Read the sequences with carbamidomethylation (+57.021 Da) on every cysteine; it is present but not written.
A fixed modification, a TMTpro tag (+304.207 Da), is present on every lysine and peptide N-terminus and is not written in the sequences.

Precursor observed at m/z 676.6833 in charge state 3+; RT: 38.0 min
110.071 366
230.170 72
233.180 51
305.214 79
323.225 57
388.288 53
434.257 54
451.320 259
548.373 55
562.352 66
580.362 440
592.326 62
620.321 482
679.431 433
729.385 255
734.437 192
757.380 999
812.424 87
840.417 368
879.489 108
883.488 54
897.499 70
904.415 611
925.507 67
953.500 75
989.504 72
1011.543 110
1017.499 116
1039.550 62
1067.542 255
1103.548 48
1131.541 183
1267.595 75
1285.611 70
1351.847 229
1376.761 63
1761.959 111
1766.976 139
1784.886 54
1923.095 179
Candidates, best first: {"EGEHM[+15.9949]INW[+31.9898]VEK": "90%"}
Chemical formula: C76[13C]14H140N18[15N]4O28S
Precursor mass error: +0.1 ppm
Intensity explained: 78%
Bonds covered: 9 of 10
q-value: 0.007
Order not fixed by the main ion series: G2-E3
Peaks accounted for:
- y1, 451.320
- y2, 580.362
- y3, 679.431
- y4, 897.499
- y5, 1011.543
- b1, 434.257
- b3, 620.321
- b4, 757.380
- b5, 904.415
- b6, 1017.499
- b7, 1131.541
- y2-H2O, 562.352
- y4-H2O, 879.489
- b5-CH4SO, 840.417
- b6-CH4SO, 953.500
- b7-CH4SO, 1067.542
- b8-CH4SO, 1285.611
- a3, 592.326
- a4, 729.385
- a6, 989.504
- a7, 1103.548
- imm(H), 110.071
- tag ion, 305.214

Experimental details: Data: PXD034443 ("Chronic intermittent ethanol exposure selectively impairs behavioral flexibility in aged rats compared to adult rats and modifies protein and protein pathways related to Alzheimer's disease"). Origin (species): Rattus norvegicus. Sample conditions: material: hippocampus; time: young adult (8 weeks old at start); tmt mix: ethanol gavage and water gavage rats; fraction: 15. The sample was digested using trypsin. The instrument in this experiment was Q Exactive HF.